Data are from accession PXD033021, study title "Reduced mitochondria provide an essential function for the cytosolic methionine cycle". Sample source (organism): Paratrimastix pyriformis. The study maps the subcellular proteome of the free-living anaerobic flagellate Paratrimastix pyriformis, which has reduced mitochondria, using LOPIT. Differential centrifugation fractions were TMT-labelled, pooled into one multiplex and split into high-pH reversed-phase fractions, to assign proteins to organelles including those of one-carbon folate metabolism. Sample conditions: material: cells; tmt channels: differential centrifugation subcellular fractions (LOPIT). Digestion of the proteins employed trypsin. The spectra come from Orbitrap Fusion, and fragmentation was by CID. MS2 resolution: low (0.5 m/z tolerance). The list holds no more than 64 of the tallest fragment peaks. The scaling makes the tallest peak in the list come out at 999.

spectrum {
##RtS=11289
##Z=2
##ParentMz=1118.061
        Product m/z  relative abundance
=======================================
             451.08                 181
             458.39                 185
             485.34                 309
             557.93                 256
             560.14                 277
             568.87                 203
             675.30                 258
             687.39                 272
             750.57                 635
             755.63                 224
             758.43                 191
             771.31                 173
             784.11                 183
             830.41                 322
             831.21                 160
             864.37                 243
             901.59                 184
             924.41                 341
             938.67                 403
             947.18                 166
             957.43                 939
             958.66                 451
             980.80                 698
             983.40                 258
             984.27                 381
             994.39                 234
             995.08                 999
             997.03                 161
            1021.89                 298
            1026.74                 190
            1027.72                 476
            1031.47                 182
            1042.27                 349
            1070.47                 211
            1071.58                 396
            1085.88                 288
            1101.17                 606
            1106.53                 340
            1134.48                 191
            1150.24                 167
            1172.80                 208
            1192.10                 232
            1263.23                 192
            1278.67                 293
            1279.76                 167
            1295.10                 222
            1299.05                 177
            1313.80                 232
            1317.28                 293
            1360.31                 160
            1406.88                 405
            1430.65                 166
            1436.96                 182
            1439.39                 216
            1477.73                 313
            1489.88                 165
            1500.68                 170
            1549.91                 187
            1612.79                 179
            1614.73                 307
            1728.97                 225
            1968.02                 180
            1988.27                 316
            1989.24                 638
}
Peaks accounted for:
b7	957.43
y11	1406.88
b15	1988.27
y12	1477.73
y10	1278.67
b4	687.39
b10	1313.80
b8	1070.47
b5	758.43
b12	1612.79
y10 isotope	1279.76
Putative peptide: (tmt)-NDVEAAQIDQWLDFIQT (90%)
Modifications: a TMT 6/10/11-plex tag on the N-terminus
Matched intensity: 19%
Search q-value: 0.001
Species: Paratrimastix pyriformis
Precursor neutral mass: 2234.107 Da
Specificity: one end was not made by the enzyme